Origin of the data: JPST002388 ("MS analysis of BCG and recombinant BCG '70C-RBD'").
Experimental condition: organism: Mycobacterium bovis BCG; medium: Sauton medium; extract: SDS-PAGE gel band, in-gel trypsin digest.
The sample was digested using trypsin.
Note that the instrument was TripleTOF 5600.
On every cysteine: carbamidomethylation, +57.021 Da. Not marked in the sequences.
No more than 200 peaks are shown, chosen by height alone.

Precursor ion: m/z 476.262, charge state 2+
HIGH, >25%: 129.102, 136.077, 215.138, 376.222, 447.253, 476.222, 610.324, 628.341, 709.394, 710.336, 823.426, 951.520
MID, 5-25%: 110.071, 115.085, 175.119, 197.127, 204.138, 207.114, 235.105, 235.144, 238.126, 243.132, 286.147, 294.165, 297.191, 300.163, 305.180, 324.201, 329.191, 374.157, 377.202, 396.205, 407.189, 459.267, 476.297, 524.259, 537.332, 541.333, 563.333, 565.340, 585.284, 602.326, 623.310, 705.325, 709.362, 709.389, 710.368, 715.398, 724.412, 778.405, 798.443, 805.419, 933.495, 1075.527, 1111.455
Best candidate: EIVYAATGK
Estimated confidence: 0.99
Not ruled out: none
Matched intensity: 39%
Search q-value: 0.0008
Observed mass: 950.509 Da
Peaks accounted for: 204.14 y2+, 305.18 y3+, 376.22 y4+, 447.25 y5+, 610.32 y6+, 709.39 y7+, 243.13 b2+, 805.42 b8+, 129.10 y1-H2O+, 215.14 a2+, 951.52 precursor+, 136.08 imm(Y)